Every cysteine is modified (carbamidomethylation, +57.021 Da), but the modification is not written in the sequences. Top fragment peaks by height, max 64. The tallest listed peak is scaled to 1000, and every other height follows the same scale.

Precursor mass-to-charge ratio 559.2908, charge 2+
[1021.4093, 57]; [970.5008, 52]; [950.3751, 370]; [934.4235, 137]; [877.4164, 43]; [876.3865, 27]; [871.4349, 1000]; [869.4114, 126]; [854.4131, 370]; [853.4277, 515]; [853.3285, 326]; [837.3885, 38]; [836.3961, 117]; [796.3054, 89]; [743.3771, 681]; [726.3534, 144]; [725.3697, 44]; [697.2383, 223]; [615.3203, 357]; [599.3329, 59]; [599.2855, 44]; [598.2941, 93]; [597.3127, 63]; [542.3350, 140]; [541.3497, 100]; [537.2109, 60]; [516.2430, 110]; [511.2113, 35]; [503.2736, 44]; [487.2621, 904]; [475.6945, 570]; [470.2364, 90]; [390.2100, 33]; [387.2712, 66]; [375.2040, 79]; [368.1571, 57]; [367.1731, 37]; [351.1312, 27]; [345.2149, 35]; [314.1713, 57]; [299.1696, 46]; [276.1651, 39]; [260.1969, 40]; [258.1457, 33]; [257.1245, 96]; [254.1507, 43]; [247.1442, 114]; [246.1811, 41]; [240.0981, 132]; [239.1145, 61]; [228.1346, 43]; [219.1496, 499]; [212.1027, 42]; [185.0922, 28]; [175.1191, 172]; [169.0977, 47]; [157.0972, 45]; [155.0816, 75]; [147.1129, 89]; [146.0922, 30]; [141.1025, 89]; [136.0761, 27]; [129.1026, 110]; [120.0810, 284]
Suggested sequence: FVQQQPNTR
ID confidence: 99%
Alternative assignments: nothing close
Mods: none
Elemental formula: C48H76N16O15
Calculated mass: 1116.5676 Da
Cleavages seen: 8 of 8
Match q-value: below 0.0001
Annotation:
[1021.4093, 57] <?>; [970.5008, 52] <y8+>; [950.3751, 370] <?>; [934.4235, 137] <?>; [877.4164, 43] <?>; [876.3865, 27] <?>; [871.4349, 1000] <y7+>; [869.4114, 126] <?>; [854.4131, 370] <y7-NH3+>; [853.4277, 515] <y7-H2O+>; [853.3285, 326] <?>; [837.3885, 38] <?>; [836.3961, 117] <?>; [796.3054, 89] <?>; [743.3771, 681] <y6+>; [726.3534, 144] <y6-NH3+>; [725.3697, 44] <y6-H2O+>; [697.2383, 223] <?>; [615.3203, 357] <y5+>; [599.3329, 59] <?>; [599.2855, 44] <?>; [598.2941, 93] <y5-NH3+>; [597.3127, 63] <y5-H2O+>; [542.3350, 140] <?>; [541.3497, 100] <?>; [537.2109, 60] <?>; [516.2430, 110] <?>; [511.2113, 35] <?>; [503.2736, 44] <?>; [487.2621, 904] <y4+>; [475.6945, 570] <?>; [470.2364, 90] <y4-NH3+>; [390.2100, 33] <y3+>; [387.2712, 66] <?>; [375.2040, 79] <b3+>; [368.1571, 57] <?>; [367.1731, 37] <?>; [351.1312, 27] <?>; [345.2149, 35] <?>; [314.1713, 57] <?>; [299.1696, 46] <?>; [276.1651, 39] <y2+>; [260.1969, 40] <?>; [258.1457, 33] <?>; [257.1245, 96] <int. QQ>; [254.1507, 43] <?>; [247.1442, 114] <b2+>; [246.1811, 41] <?>; [240.0981, 132] <?>; [239.1145, 61] <?>; [228.1346, 43] <int. VQ>; [219.1496, 499] <a2+>; [212.1027, 42] <int. PN>; [185.0922, 28] <?>; [175.1191, 172] <y1+>; [169.0977, 47] <?>; [157.0972, 45] <?>; [155.0816, 75] <?>; [147.1129, 89] <?>; [146.0922, 30] <?>; [141.1025, 89] <?>; [136.0761, 27] <?>; [129.1026, 110] <?>; [120.0810, 284] <imm(F)>

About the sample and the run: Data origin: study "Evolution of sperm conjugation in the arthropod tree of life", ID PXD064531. Recorded for this sample: organism: Cuerna striata; material: spermatostyles (pooled from several males); extract: SDS-PAGE gel slice, in-gel tryptic digest; fraction: gel slice 2. Enzyme used for proteolysis: trypsin. Tandem mass spectra were obtained on Orbitrap Fusion Lumos.